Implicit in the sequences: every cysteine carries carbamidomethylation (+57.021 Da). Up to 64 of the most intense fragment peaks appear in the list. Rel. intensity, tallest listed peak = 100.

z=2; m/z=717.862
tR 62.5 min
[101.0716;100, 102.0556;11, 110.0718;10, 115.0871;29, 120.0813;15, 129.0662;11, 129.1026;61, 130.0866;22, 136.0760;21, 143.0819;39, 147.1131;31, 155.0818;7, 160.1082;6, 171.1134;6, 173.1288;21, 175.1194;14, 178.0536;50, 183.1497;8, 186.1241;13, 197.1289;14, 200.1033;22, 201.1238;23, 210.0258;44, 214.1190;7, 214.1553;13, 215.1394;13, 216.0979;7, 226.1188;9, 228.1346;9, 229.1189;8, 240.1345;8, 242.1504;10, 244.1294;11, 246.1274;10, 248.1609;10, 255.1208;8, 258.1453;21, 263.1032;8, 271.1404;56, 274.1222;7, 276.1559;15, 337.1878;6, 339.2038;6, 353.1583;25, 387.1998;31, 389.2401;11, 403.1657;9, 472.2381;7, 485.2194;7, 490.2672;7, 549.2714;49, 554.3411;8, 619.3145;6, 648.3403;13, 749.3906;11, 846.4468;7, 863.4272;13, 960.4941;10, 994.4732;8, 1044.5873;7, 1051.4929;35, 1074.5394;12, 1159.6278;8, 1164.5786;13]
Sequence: AAQLGMNTVCIEK
Confidence: very strong, 99%
Mods: only the fixed ones
Chemical formula: C59H103N17O20S2
Calculated mass: 1433.7007 Da
Share of listed intensity explained: 49%
Bond coverage: 11 of 12
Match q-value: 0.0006
Order not shown by the fragments: none
Peaks accounted for:
[101.0716;100 immonium Q, 102.0556;11 immonium E, 110.0718;10 n/a, 115.0871;29 a2, 120.0813;15 n/a, 129.0662;11 n/a, 129.1026;61 y1-H2O, 130.0866;22 y1-NH3, 136.0760;21 n/a, 143.0819;39 b2, 147.1131;31 y1, 155.0818;7 n/a, 160.1082;6 n/a, 171.1134;6 n/a, 173.1288;21 n/a, 175.1194;14 n/a, 178.0536;50 n/a, 183.1497;8 n/a, 186.1241;13 n/a, 197.1289;14 n/a, 200.1033;22 n/a, 201.1238;23 n/a, 210.0258;44 n/a, 214.1190;7 n/a, 214.1553;13 n/a, 215.1394;13 n/a, 216.0979;7 n/a, 226.1188;9 n/a, 228.1346;9 n/a, 229.1189;8 n/a, 240.1345;8 n/a, 242.1504;10 n/a, 244.1294;11 n/a, 246.1274;10 n/a, 248.1609;10 n/a, 255.1208;8 n/a, 258.1453;21 y2-H2O, 263.1032;8 n/a, 271.1404;56 b3, 274.1222;7 n/a, 276.1559;15 y2, 337.1878;6 n/a, 339.2038;6 n/a, 353.1583;25 n/a, 387.1998;31 n/a, 389.2401;11 y3, 403.1657;9 internal-CIE, 472.2381;7 n/a, 485.2194;7 n/a, 490.2672;7 n/a, 549.2714;49 y4, 554.3411;8 n/a, 619.3145;6 n/a, 648.3403;13 y5, 749.3906;11 y6, 846.4468;7 n/a, 863.4272;13 y7, 960.4941;10 n/a, 994.4732;8 y8, 1044.5873;7 n/a, 1051.4929;35 y9, 1074.5394;12 n/a, 1159.6278;8 n/a, 1164.5786;13 y10]

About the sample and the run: Experimental condition: organism: Montipora capitata; material: coral tissue and skeletal matrix. Digested with trypsin. Instrument used: Q Exactive. Fragmentation used: HCD.